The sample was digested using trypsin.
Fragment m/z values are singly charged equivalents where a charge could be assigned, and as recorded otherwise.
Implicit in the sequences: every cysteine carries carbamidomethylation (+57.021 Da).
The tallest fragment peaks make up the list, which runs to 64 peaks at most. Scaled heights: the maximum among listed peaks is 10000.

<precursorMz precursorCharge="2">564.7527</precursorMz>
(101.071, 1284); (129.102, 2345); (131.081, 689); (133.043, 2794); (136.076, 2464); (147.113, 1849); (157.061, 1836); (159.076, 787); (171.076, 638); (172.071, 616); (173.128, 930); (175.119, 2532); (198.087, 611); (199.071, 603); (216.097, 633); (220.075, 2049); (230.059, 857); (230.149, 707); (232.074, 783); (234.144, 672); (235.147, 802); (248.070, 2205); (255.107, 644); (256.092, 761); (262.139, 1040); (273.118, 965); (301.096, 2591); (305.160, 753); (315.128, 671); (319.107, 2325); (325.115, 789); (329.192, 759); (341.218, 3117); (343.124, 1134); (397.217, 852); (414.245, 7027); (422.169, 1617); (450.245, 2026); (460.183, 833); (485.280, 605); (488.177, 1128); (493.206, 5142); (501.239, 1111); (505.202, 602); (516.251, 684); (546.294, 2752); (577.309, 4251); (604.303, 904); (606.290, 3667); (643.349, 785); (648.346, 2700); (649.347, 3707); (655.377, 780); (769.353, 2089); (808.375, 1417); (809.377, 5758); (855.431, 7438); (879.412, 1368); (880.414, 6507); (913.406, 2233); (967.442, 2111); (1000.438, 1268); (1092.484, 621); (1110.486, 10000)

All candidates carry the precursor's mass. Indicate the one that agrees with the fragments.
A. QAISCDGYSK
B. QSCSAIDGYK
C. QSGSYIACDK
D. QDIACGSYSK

C.

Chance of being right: 0.99
Marked peaks:
101.07 a1
129.10 y1-H2O
133.04 imm C(cam)
136.08 imm Y
147.11 y1
198.09 b2-H2O
199.07 b2-NH3
216.10 b2
255.11 b3-H2O
256.09 b3-NH3
262.14 y2
273.12 b3
343.12 b4-NH3
422.17 y3
460.18 IACD internal
493.21 y4
505.20 b5-H2O
606.29 y5
769.35 y6
913.41 y8
1000.44 y9